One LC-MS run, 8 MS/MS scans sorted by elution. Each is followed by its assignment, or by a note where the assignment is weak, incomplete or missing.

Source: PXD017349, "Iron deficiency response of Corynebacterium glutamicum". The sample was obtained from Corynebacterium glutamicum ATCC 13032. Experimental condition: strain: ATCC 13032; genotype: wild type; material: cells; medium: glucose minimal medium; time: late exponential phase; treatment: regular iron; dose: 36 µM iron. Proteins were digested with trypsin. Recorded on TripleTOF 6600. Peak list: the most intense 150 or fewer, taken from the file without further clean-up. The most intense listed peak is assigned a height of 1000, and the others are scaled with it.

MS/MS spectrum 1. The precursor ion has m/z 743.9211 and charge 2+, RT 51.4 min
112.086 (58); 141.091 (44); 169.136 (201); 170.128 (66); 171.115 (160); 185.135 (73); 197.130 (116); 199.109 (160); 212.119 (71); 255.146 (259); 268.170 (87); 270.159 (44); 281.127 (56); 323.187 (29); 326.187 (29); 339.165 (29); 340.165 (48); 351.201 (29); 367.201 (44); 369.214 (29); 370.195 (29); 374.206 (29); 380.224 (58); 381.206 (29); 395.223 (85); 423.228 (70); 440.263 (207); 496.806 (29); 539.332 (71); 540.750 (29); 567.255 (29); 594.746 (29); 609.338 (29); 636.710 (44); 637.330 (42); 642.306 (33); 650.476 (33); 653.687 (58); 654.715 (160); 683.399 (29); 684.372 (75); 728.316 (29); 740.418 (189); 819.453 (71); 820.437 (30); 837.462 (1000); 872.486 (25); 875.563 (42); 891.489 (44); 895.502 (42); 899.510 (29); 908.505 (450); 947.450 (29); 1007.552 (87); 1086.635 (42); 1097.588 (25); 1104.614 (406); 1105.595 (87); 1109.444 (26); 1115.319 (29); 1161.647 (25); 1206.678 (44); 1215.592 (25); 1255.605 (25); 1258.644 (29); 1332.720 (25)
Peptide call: ALPTPVAPGGSVPAPR
Conf.: 0.90
Bonds covered: 8 of 15
Taxon: Corynebacterium glutamicum
Interpreted peaks: 171.12: int(VA) | 197.13: int(PV) | 199.11: int(PT) | 255.15: y2-NH3+ | 326.19: y3-NH3+ | 369.21: int(TPVA) | 423.23: y4-NH3+ | 440.26: y4+ | 539.33: y5+ | 609.34: y6-NH3+ | 683.40: y7+ | 740.42: y8+ | 819.45: y9-H2O+ | 820.44: y9-NH3+ | 837.46: y9+ | 891.49: y10-NH3+ | 908.51: y10+ | 1007.55: y11+ | 1104.61: y12+

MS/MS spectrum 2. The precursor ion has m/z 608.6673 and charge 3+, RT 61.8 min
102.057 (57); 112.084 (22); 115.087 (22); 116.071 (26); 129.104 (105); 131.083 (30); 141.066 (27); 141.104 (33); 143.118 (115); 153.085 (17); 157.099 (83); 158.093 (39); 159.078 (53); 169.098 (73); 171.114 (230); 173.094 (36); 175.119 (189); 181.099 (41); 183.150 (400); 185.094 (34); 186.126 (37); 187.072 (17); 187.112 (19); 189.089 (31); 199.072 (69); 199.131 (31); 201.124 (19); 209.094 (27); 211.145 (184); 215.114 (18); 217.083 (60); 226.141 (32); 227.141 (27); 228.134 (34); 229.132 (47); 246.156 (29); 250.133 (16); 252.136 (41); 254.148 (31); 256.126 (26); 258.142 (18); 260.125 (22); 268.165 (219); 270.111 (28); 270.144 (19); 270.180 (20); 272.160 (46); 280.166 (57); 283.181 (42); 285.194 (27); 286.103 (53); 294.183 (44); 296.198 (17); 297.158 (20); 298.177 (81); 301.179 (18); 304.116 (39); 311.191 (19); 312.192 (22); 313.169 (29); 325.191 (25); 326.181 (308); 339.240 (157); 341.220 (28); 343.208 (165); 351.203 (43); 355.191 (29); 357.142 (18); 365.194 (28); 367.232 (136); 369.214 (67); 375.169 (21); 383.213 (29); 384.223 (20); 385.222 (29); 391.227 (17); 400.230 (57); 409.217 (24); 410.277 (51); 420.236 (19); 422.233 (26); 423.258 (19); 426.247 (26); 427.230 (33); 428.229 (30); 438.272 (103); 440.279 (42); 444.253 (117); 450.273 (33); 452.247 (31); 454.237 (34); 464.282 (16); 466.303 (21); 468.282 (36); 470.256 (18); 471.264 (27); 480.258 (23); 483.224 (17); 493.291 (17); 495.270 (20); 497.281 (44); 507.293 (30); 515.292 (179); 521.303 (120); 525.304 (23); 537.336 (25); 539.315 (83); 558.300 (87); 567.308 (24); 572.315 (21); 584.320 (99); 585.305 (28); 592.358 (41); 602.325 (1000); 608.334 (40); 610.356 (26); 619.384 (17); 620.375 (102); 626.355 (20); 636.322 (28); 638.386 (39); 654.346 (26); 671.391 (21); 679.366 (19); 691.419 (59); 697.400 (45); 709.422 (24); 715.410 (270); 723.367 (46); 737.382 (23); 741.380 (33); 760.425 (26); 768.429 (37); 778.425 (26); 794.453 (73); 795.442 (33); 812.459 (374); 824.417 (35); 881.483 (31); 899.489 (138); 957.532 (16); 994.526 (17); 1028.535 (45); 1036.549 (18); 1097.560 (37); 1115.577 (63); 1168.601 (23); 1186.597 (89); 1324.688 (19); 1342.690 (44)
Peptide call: VATPLGVASESPISATPAR
Conf.: 0.99
Bonds covered: 17 of 18
Taxon: Corynebacterium glutamicum
Interpreted peaks: 131.08: int(AS-CO) | 141.07: int(AS-H2O) | 141.10: int(PA-CO) | 143.12: a2+ | 157.10: int(GV) | 158.09: y1-NH3+ | 159.08: int(AS) | 169.10: int(PA) | 171.11: b2+ | 175.12: y1+ | 183.15: int(PL-CO) | 185.09: int(SP) | 189.09: int(SE-CO) | 199.07: int(SE-H2O) | 201.12: int(IS) | 211.15: int(PL) | 217.08: int(SE) | 228.13: int(GVA) | 229.13: y2-NH3+ | 246.16: y2+ | 252.14: int(ATP-H2O) | 254.15: b3-H2O+ | 258.14: int(VAS) | 260.13: int(SAT) | 268.17: int(PLG) | 270.14: int(ATP) | 270.18: int(LGV) | 272.16: b3+ | 280.17: int(SPI-H2O) | 294.18: int(TPL-H2O) | 298.18: int(SPI) | 312.19: int(TPL) | 326.18: y3-NH3+ | 341.22: a4+ | 343.21: y3+ | 351.20: b4-H2O+ | 367.23: int(PLGV) | 369.21: b4+ | 426.25: y4-H2O+ | 427.23: y4-NH3+ | 438.27: int(PLGVA) | 444.25: y4+ | 464.28: b5-H2O+ | 497.28: y5-H2O+ | 515.29: y5+ | 521.30: b6-H2O+ | 525.30: int(PLGVAS) | 539.32: b6+ | 584.32: y6-H2O+ | 585.31: y6-NH3+ | 602.33: y6+ | 620.38: b7-H2O+ | 638.39: b7+ | 691.42: b8-H2O+ | 697.40: y7-H2O+ | 709.42: b8+ | 715.41: y7+ | 794.45: y8-H2O+ | 795.44: y8-NH3+ | 812.46: y8+ | 881.48: y9-H2O+ | 899.49: y9+ | 994.53: b11-H2O+ | 1028.54: y10+ | 1097.56: y11-H2O+ | 1115.58: y11+ | 1168.60: y12-H2O+ | 1186.60: y12+ | 1324.69: y14-H2O+ | 1342.69: y14+

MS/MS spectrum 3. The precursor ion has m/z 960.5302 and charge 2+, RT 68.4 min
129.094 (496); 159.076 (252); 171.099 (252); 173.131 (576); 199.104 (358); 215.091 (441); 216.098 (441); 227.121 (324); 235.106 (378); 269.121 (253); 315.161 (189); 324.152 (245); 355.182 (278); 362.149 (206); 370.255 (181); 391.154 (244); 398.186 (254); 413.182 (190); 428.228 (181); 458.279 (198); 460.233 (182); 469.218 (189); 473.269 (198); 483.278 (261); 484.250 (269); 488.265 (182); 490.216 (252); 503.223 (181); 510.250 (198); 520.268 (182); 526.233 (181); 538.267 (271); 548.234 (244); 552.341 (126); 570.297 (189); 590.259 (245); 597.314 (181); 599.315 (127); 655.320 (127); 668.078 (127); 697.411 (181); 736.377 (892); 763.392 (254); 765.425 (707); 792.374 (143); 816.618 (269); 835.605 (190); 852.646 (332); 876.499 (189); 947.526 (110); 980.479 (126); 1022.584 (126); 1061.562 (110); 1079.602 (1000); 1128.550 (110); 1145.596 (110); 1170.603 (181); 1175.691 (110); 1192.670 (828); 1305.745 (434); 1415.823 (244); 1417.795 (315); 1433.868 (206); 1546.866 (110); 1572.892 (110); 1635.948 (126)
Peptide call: SAGASIQLLGKEGSYAVLR
Conf.: 0.90
Bonds covered: 5 of 18
Taxon: Corynebacterium glutamicum
Interpreted peaks: 159.08: b2+ | 216.10: b3+ | 269.12: b4-H2O+ | 765.43: y7+ | 1061.56: y10-H2O+ | 1192.67: y11+ | 1305.75: y12+

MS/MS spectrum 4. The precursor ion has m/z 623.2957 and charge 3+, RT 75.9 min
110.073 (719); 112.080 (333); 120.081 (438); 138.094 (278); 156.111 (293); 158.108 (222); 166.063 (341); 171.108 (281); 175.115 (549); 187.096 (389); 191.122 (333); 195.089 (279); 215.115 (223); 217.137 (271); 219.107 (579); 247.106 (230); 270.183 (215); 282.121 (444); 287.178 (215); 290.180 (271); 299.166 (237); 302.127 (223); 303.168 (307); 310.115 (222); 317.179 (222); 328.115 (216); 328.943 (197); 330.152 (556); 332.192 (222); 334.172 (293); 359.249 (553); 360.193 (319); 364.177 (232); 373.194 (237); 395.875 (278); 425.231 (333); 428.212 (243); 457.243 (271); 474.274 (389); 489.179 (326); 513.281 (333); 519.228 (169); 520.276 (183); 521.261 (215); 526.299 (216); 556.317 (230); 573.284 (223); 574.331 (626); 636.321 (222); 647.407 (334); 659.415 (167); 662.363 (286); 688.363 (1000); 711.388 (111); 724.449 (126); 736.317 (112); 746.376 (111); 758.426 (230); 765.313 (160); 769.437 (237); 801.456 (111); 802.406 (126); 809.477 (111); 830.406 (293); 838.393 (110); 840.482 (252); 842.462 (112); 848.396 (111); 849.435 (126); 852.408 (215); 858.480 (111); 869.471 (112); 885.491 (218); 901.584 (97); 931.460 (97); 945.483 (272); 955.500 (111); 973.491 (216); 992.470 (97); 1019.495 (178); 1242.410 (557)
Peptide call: FAIMDETDSGLDVDALR
Conf.: 0.90
Bonds covered: 7 of 16
Taxon: Corynebacterium glutamicum
Interpreted peaks: 120.08: Imm-F | 175.12: y1+ | 332.19: b3+ | 457.24: y4-NH3+ | 474.27: y4+ | 556.32: y5-NH3+ | 688.36: y6+ | 801.46: y7+ | 852.41: y16-NH3++ | 858.48: y8+ | 945.48: y9+

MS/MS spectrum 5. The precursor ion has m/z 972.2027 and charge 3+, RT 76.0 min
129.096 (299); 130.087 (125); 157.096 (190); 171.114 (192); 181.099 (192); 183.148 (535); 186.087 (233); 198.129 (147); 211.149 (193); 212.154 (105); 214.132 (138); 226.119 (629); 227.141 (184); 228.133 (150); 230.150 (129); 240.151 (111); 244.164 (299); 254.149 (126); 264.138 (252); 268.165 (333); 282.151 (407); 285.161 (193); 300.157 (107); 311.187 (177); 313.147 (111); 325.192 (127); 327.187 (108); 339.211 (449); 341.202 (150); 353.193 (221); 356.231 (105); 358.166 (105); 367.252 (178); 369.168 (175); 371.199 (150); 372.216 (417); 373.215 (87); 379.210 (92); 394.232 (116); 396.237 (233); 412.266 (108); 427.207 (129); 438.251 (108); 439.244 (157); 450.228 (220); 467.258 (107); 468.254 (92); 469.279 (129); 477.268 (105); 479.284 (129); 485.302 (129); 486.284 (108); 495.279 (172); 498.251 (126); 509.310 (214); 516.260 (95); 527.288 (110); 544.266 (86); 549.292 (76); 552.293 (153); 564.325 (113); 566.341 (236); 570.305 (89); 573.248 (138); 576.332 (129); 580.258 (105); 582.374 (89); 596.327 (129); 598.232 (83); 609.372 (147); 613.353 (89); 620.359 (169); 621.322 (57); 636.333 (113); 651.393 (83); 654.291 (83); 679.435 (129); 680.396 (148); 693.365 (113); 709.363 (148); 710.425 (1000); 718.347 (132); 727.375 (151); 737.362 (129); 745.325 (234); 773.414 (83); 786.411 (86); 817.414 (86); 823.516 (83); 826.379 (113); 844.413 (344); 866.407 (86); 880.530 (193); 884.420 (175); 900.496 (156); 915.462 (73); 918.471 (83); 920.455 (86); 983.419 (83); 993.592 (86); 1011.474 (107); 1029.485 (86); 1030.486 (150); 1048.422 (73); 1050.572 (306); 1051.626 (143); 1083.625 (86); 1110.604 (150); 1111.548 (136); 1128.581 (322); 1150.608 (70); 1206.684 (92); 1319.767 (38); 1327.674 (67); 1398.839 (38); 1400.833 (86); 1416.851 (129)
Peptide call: TKAGDNSAVGQVPTTAPIGVGLGLPQIGAPK
Conf.: 0.90
Bonds covered: 13 of 30
Taxon: Corynebacterium glutamicum
Interpreted peaks: 130.09: y1-NH3+ | 227.14: y2-NH3+ | 230.15: b2+ | 244.16: y2+ | 372.22: y4+ | 485.30: y5+ | 596.33: y6-NH3+ | 613.35: y6+ | 710.43: y7+ | 823.52: y8+ | 844.41: b9+ | 880.53: y9+ | 884.42: b10-NH3+ | 993.59: y10+ | 1011.47: b11-H2O+ | 1029.49: b11+ | 1111.55: b12-NH3+ | 1128.58: b12+ | 1416.85: y15+

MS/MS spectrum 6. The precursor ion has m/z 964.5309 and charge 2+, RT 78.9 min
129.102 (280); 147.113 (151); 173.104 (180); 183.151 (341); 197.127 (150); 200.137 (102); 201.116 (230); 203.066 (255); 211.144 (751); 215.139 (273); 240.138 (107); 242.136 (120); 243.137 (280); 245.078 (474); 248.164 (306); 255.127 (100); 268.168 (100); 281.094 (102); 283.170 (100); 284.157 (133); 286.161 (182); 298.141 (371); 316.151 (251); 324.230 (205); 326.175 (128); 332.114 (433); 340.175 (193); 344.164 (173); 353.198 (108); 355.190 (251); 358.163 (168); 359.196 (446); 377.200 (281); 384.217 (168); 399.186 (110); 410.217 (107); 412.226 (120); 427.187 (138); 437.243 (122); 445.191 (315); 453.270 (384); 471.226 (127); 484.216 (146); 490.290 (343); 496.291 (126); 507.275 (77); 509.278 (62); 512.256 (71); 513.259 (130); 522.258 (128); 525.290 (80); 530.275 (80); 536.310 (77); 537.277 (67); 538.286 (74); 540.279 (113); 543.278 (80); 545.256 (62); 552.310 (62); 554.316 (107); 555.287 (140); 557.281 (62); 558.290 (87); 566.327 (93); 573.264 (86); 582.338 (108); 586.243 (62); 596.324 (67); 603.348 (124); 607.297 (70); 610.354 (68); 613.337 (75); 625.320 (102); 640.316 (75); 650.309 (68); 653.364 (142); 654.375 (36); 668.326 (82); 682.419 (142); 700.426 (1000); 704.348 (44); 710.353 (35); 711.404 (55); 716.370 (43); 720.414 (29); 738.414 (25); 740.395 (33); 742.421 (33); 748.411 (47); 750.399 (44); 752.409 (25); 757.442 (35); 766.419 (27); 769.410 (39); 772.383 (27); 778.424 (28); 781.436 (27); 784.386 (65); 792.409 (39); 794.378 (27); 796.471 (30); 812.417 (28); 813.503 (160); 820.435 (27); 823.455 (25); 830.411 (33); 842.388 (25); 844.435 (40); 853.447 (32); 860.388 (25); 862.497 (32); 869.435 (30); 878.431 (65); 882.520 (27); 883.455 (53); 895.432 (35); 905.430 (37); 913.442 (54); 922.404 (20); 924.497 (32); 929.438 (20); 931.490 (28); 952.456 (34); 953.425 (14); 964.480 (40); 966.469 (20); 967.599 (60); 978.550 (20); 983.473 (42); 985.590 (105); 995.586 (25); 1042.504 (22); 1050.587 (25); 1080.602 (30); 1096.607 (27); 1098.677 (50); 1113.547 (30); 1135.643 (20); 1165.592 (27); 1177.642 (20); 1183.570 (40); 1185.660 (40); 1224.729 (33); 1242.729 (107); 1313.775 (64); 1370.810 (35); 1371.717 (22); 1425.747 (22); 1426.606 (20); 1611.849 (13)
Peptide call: LSDELGAGSITALPIIETK
Conf.: 0.99
Bonds covered: 13 of 18
Taxon: Corynebacterium glutamicum
Interpreted peaks: 129.10: y1-H2O+ | 147.11: y1+ | 248.16: y2+ | 298.14: b3-H2O+ | 316.15: b3+ | 324.23: int(LPI) | 358.16: int(DEL) | 359.20: y3-H2O+ | 377.20: y3+ | 427.19: b4-H2O+ | 445.19: b4+ | 453.27: int(PIIE) | 490.29: y4+ | 554.32: int(PIIET) | 668.33: b7-H2O+ | 682.42: y6-H2O+ | 700.43: y6+ | 796.47: y7-NH3+ | 813.50: y7+ | 967.60: y9-H2O+ | 985.59: y9+ | 1098.68: y10+ | 1224.73: y12-H2O+ | 1242.73: y12+ | 1313.78: y13+ | 1370.81: y14+

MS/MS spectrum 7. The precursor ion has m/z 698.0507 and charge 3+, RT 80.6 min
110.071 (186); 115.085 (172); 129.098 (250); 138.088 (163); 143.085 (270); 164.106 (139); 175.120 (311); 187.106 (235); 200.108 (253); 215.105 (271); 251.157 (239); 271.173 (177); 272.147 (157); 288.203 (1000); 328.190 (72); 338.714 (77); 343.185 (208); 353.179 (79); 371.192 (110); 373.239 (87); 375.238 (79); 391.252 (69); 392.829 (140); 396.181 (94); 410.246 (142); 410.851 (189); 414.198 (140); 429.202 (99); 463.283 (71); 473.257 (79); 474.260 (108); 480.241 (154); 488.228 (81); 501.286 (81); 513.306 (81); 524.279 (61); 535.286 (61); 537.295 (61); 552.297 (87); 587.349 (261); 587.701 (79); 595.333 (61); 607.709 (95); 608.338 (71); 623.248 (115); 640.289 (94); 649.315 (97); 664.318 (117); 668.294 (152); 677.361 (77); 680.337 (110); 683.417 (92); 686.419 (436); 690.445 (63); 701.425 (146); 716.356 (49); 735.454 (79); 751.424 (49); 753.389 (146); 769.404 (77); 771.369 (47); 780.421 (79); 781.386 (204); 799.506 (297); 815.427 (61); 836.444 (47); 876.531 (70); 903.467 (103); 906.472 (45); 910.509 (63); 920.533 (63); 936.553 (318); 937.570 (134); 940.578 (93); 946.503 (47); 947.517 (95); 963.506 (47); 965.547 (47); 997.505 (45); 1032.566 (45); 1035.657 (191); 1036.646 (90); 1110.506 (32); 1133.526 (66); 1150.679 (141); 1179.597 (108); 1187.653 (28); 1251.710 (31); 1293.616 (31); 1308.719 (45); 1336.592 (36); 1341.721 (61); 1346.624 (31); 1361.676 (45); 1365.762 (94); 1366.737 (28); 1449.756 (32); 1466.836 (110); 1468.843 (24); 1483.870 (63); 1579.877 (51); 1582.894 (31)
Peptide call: AAGVDVLTGGTDVHLVLADLR
Conf.: 0.99
Bonds covered: 13 of 20
Taxon: Corynebacterium glutamicum
Interpreted peaks: 110.07: Imm-H | 115.09: a2+ | 175.12: y1+ | 271.17: y2-NH3+ | 288.20: y2+ | 371.19: int(GVDV) | 391.25: y7-H2O++ | 396.18: b5-H2O+ | 414.20: b5+ | 474.26: y4+ | 587.35: y5+ | 608.34: b7-H2O+ | 686.42: y6+ | 753.39: b16++ | 799.51: y7+ | 836.44: b18-H2O++ | 936.55: y8+ | 1150.68: y10+ | 1251.71: y11+ | 1293.62: b14+ | 1308.72: y12+ | 1365.76: y13+ | 1449.76: y14-NH3+ | 1579.88: y15+

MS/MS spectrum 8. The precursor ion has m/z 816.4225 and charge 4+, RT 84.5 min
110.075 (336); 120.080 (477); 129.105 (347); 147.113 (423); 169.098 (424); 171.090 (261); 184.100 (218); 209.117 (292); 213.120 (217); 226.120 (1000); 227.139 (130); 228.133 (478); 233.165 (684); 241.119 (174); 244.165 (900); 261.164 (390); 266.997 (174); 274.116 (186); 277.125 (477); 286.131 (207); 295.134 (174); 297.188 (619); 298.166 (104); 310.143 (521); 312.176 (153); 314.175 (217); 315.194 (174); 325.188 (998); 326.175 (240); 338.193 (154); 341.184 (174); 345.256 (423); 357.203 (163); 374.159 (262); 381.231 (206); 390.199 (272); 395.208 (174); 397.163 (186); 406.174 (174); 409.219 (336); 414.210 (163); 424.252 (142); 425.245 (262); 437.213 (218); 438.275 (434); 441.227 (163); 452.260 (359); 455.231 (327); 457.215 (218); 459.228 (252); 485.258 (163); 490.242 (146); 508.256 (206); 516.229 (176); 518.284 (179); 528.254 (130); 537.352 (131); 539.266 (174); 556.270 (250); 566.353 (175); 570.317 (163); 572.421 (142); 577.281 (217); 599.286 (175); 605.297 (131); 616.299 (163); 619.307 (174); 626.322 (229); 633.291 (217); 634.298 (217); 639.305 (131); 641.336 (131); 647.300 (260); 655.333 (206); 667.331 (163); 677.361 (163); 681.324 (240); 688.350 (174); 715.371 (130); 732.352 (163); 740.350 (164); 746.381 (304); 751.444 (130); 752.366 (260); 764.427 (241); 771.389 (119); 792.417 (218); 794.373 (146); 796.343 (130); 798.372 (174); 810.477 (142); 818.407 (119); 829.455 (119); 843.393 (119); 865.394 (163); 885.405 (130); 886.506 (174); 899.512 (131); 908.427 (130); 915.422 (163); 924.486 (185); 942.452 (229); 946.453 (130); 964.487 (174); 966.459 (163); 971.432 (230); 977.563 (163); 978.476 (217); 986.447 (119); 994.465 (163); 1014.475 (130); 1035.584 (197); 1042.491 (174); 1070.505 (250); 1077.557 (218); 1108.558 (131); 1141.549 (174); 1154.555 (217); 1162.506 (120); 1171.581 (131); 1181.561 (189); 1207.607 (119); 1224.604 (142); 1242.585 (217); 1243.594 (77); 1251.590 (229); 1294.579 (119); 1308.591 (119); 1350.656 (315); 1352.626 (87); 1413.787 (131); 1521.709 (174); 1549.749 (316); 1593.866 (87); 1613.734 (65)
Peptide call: IFEEAGVPAGVISTVAGAGSEIGDHFVTHAVPK
Conf.: 0.60
Not ruled out: something unlisted (0.40)
Interpreted peaks: 120.08: Imm-F | 147.11: y1+ | 227.14: y2-NH3+ | 233.17: a2+ | 244.17: y2+ | 261.16: b2+ | 390.20: b3+ | 518.28: y9++ | 619.31: a6+ | 647.30: b6+ | 746.38: b7+ | 751.44: y7+ | 1035.58: y9+ | 1207.61: y11+